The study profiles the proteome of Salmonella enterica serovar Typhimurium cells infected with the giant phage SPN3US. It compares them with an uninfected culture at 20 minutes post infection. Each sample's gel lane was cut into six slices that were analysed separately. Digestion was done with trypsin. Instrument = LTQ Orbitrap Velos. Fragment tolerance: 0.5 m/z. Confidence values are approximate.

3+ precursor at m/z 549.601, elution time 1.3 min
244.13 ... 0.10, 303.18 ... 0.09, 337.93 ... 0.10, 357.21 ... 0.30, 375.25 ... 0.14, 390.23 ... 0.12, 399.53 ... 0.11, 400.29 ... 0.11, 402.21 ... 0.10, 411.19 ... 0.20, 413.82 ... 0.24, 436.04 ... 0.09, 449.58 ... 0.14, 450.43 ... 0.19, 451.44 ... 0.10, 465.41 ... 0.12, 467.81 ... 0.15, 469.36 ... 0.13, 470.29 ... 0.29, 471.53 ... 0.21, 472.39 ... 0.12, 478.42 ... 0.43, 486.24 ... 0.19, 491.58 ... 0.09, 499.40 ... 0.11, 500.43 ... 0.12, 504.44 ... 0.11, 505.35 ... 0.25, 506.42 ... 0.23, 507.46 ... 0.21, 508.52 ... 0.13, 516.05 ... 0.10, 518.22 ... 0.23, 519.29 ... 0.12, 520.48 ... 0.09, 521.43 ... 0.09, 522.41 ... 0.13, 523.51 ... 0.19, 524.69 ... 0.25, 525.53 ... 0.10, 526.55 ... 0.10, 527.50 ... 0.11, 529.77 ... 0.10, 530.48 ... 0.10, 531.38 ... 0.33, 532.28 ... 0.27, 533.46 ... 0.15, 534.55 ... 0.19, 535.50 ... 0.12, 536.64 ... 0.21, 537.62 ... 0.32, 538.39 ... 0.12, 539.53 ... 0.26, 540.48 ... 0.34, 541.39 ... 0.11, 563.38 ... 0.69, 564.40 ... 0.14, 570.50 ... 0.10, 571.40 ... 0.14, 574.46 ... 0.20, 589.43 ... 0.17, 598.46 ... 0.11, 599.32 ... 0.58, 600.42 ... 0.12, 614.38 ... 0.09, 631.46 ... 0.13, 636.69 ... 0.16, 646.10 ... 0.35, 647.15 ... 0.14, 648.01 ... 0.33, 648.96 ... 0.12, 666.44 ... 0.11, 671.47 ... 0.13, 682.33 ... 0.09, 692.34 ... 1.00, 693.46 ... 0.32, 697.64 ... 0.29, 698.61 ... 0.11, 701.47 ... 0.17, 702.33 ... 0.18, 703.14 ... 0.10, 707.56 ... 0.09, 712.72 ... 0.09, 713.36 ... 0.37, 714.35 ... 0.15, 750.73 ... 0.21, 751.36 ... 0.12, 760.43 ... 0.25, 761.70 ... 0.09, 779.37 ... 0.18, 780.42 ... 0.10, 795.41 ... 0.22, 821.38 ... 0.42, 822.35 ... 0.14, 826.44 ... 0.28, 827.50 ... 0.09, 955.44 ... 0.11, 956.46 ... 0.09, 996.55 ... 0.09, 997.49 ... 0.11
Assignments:
y3: 375.25
y5: 563.38
y6: 692.34
y7: 821.38
y7^2+: 411.19
y8^2+: 467.81
y10^2+: 589.43
y11^2+: 646.10
y12^2+: 702.33
b2: 244.13
b4: 470.29
b5: 599.32
b6: 713.36
b7: 826.44
b7^2+: 413.82
b8: 955.44
b8^2+: 478.42
b12^2+: 701.47
y5 M+1: 564.40
b5 M+1: 600.42
y6 M+1: 693.46
b6 M+1: 714.35
y7 M+1: 822.35
b7 M+1: 827.50
Likeliest peptide: DQLLENLQ[Deamidated]EGMEVK
Match confidence: 99%
Modifications: deamidation on Q8 | Calculated mass: 1645.7869 Da | Intensity explained: 37% | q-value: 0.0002 | Neutral mass: 1645.781 Da | Residues whose order the peaks leave open: D1-Q2, G10-M11, V13-K14